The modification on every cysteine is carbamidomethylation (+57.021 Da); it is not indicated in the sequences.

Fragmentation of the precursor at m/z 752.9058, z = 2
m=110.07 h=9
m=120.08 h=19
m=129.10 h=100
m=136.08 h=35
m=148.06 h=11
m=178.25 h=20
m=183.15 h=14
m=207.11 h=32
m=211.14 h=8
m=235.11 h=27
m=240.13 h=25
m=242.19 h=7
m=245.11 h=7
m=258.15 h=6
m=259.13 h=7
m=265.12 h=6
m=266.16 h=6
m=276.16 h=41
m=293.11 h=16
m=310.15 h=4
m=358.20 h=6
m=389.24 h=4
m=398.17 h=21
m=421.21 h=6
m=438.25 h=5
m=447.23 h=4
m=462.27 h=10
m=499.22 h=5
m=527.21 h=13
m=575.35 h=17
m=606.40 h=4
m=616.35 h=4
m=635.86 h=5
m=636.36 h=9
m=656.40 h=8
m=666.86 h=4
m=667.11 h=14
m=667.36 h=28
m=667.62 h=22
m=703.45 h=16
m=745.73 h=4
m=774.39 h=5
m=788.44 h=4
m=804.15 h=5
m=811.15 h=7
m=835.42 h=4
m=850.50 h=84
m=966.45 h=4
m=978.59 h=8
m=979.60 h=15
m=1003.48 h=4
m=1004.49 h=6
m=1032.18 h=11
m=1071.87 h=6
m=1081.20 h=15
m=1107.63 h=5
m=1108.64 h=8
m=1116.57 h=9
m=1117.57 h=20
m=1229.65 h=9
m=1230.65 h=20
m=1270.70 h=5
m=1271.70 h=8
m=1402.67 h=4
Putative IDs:
* SFYEKPPPGLIKE - 0.99
Elemental formula: C72H109N15O20; Bond coverage: 9 of 12; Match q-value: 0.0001; From protein: Retinitis pigmentosa 9 protein (RP9, Q8TA86); Protein positions: 50-62; Organism: Homo sapiens
Matched peaks: immonium F (120.08), immonium Y (136.08), y(1) (148.06), a(2) (207.11), b(2) (235.11), internal-IK (242.19), y(2)-H2O (258.15), y(2)-NH3 (259.13), internal-YE-CO (265.12), y(2) (276.16), internal-YE (293.11), y(3) (389.24), b(3) (398.17), internal-YEK (421.21), internal-PPPGL (462.27), a(4) (499.22), b(4) (527.21), internal-PPPGLI (575.35), internal-PPGLIK (606.40), y(11)^2 (635.86), y(6) (656.40), y(8) (850.50), y(9) (978.59), b(9) (1003.48), y(10) (1107.63), b(10) (1116.57), b(11) (1229.65), y(11) (1270.70)

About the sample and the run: Organism: Homo sapiens. Recorded for this sample: material: cell lysate affinity pull-down; extract: anti-HA pull-down. Enzymatic digestion was performed using Glu-C. Instrument and fragmentation method: Orbitrap Fusion Lumos, HCD.